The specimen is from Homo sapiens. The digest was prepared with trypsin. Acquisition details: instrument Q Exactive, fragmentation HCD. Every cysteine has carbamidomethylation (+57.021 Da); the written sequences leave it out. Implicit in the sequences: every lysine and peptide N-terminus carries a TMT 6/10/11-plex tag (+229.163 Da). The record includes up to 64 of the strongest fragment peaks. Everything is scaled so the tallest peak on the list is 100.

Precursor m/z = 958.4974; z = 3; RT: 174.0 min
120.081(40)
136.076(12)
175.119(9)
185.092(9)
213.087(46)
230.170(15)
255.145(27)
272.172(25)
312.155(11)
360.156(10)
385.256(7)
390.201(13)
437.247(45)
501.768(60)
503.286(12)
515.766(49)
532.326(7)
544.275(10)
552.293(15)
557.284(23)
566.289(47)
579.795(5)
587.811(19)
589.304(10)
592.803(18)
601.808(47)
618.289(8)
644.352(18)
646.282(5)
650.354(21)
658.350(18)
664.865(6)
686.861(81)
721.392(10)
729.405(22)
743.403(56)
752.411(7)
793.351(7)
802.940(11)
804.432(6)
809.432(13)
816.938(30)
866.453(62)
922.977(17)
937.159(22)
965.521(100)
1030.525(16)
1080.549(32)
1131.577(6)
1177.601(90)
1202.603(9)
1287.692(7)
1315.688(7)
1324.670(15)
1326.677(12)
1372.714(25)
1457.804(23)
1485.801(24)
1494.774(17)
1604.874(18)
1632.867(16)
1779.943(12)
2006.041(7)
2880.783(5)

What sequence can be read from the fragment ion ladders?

A precursor at m/z 958.4974 with charge 3+ means a neutral mass of 2872.470 Da.

The y-ion series, read from the C-terminus, with a start of 19.018 (water plus a proton):
y1 175.119: +156.101 = R
y2 272.172: +97.053 = P
y3 385.256: +113.084 = L/I
y4 532.326: +147.070 = F
y6 752.411: +220.085 = a gap that may be G + Y (this step gives no order)
y7 809.432: +57.021 = G
y8 866.453: +57.021 = G
y9 965.521: +99.068 = V
y10 1080.549: +115.028 = D
y11 1177.601: +97.052 = P
y12 1324.670: +147.069 = F
y14 1494.774: +170.104 = a gap that may be A + V, or G + L/I (this step gives no order)
y 1779.943: +285.169 = an open gap
y 2006.041: +226.098 = a gap that may be E + P (this step gives no order)
From the last y ion up to MH+: 867.44 = an open gap

With a proton (1.007) as the starting point, the b ladder from the N-terminus reads:
b1 390.201: +389.194 = C(+57.02) with the terminal +229.16
b2 503.286: +113.085 = L/I
b3 650.354: +147.068 = F
b4 721.392: +71.038 = A

From b 721.392, y 2006.041 and the neutral mass: 147.05 = M(+15.99)

From these steps alone: CLFAM[+15.9949]{226.098}{285.169}{170.104}FPDVGG{220.085}FLPR. Leu and Ile weigh the same, so both are written L.

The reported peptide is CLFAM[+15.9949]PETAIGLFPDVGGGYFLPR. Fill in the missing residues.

226.098: PE, 226.095 by calculation
285.169: TAI, 285.169 by calculation
170.104: GL, 170.106 by calculation
220.085: GY, 220.085 by calculation
Total: 2872.449 Da calculated, 2872.470 Da from the precursor.

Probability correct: 90%
What each peak is:
120.081	Imm-F
136.076	Imm-Y
175.119	y1
230.170	tag ion
255.145	y2-NH3
272.172	y2
312.155	internal PDV
360.156	internal FPD
385.256	y3
390.201	b1
503.286	b2
532.326	y4
589.304	y11++
650.354	b3
721.392	b4
752.411	y6
804.432	y15++
809.432	y7
866.453	y8
937.159	precursor-CH4SO+++
965.521	y9
1030.525	b7-CH4SO
1080.549	y10
1131.577	b8-CH4SO
1177.601	y11
1202.603	b9-CH4SO
1315.688	b10-CH4SO
1324.670	y12
1372.714	b11-CH4SO
1485.801	b12-CH4SO
1494.774	y14
1632.867	b13-CH4SO
1779.943	y17
2006.041	y19